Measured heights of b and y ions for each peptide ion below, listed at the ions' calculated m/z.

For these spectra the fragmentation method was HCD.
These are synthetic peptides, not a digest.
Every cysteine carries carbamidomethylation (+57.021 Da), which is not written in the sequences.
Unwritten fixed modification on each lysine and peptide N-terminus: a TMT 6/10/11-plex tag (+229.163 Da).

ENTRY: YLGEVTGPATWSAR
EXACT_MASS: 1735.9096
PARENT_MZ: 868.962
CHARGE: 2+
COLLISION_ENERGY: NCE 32
|m/z|Int.|ion|
|---|---|---|
|175.119|39|y1+|
|246.156|6|y2+|
|333.188|8|y3+|
|393.234|100|b1+|
|506.318|54|b2+|
|519.267|8|y4+|
|563.339|18|b3+|
|620.315|7|y5+|
|692.382|57|b4+|
|788.405|15|y7+|
|791.450|39|b5+|
|845.426|32|y8+|
|892.498|31|b6+|
|946.474|37|y9+|
|949.519|27|b7+|
|1045.542|29|y10+|
|1117.609|11|b9+|
|1174.585|11|y11+|
|1218.657|12|b10+|
|1231.607|52|y12+|
|1344.691|43|y13+|
|1404.736|2|b11+|
|1491.768|3|b12+|
|1562.805|9|b13+|
//

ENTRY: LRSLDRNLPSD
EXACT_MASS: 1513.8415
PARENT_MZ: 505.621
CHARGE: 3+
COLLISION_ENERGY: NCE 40
|m/z|Int.|ion|
|---|---|---|
|134.045|28|y1+|
|221.077|28|y2+|
|250.181|48|b2++|
|293.697|16|b3++|
|318.130|100|y3+|
|343.254|12|b1+|
|350.239|8|b4++|
|407.753|92|b5++|
|431.214|8|y4+|
|485.803|16|b6++|
|542.825|28|b7++|
|599.367|12|b8++|
|701.358|32|y6+|
|814.498|12|b5+|
|816.385|8|y7+|
|929.469|8|y8+|
|1016.501|12|y9+|
//

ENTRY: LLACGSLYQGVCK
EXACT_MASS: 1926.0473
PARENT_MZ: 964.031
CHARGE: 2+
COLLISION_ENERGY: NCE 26
|m/z|Int.|ion|
|---|---|---|
|343.254|92|b1+|
|376.276|48|y1+|
|456.338|100|b2+|
|527.375|81|b3+|
|536.306|86|y2+|
|635.375|14|y3+|
|687.406|46|b4+|
|692.396|77|y4+|
|744.428|21|b5+|
|792.907|5|y12++|
|820.455|49|y5+|
|831.460|37|b6+|
|944.544|51|b7+|
|983.518|64|y6+|
|1096.602|23|y7+|
|1107.607|42|b8+|
|1183.634|13|y8+|
|1235.666|39|b9+|
|1240.656|42|y9+|
|1292.687|13|b10+|
|1391.755|27|b11+|
|1400.686|52|y10+|
|1471.724|58|y11+|
|1551.786|13|b12+|
|1584.807|42|y12+|
//

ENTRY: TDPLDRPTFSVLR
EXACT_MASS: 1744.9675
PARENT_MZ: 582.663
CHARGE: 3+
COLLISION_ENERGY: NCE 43
|m/z|Int.|ion|
|---|---|---|
|175.119|50|y1+|
|288.203|4|y2+|
|331.218|12|b1+|
|387.271|2|y3+|
|410.240|2|y7++|
|446.245|100|b2+|
|464.258|3|b6++|
|474.303|6|y4+|
|488.290|14|y8++|
|543.298|10|b3+|
|563.309|3|b8++|
|621.372|7|y5+|
|636.843|2|b9++|
|650.872|26|y11++|
|656.382|5|b4+|
|680.359|7|b10++|
|722.420|6|y6+|
|729.893|2|b11++|
|771.409|8|b5+|
|786.435|1|b12++|
|819.472|22|y7+|
//

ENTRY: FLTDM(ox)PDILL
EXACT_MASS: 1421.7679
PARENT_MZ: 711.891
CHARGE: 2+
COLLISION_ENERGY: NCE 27
|m/z|Int.|ion|
|---|---|---|
|132.102|1|y1+|
|245.186|39|y2+|
|358.270|1|y3+|
|377.239|2|b1+|
|490.323|5|b2+|
|570.350|7|y5+|
|591.370|6|b3+|
|706.397|19|b4+|
|853.433|100|b5+|
|1065.512|48|b7+|
|1178.596|35|b8+|
//

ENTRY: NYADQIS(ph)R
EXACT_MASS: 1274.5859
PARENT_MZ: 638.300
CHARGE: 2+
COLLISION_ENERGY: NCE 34
|m/z|Int.|ion|
|---|---|---|
|175.119|29|y1+|
|344.213|16|b1+|
|507.276|9|b2+|
|578.314|14|b3+|
|693.341|100|b4+|
|821.399|18|b5+|
|934.483|3|b6+|
//